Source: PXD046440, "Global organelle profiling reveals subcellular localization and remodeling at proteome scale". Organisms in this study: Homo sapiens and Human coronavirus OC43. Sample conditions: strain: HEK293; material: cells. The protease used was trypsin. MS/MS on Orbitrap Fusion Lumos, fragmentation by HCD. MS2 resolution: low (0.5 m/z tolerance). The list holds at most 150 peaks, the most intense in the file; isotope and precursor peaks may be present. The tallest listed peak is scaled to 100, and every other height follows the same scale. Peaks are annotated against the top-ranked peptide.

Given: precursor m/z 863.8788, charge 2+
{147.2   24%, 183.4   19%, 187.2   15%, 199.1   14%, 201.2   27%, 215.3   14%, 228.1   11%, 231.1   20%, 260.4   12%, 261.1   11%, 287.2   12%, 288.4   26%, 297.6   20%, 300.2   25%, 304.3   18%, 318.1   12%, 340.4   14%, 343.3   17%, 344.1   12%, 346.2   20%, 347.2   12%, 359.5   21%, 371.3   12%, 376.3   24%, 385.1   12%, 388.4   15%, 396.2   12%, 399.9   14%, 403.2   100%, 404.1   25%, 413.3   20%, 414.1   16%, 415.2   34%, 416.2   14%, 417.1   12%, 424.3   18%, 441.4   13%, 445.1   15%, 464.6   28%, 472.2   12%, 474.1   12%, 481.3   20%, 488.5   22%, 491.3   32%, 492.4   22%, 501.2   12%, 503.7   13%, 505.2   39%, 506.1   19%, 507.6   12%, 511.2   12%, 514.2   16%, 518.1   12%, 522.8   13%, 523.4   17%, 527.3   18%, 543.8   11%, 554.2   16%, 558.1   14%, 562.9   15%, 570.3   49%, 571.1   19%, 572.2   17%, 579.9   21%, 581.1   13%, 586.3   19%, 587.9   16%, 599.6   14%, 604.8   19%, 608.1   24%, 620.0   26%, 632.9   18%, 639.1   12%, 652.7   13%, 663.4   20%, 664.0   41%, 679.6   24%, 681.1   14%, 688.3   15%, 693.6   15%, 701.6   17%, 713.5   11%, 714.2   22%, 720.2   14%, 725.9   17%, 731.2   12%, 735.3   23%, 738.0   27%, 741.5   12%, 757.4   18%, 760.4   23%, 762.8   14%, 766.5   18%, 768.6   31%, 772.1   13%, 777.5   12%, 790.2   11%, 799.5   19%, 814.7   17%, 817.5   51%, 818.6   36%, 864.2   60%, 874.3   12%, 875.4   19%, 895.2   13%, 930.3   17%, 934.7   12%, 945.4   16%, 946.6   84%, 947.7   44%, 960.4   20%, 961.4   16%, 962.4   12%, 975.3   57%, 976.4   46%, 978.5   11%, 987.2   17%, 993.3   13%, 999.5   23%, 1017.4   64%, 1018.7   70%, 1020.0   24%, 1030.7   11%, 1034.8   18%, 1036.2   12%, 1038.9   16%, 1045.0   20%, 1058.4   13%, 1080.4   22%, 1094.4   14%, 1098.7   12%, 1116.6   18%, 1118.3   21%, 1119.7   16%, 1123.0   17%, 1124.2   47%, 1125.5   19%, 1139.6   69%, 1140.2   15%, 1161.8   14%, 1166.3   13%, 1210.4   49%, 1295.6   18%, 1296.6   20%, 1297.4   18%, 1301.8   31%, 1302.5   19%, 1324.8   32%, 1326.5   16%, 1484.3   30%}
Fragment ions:
ion	m/z
y4+	518.1
y7+	875.4
y9+	1139.6
y10+	1210.4
y11+	1324.8
y12+	1484.3
b9+	1094.4
a2+	215.3
b3-H2O+ or y3-H2O+	385.1
y3+ or b3+	403.2
b5-H2O+ or y9++	570.3
Likeliest peptide: EIC(cam)NAYTELN(deam)DPMR
Probability correct: 0.60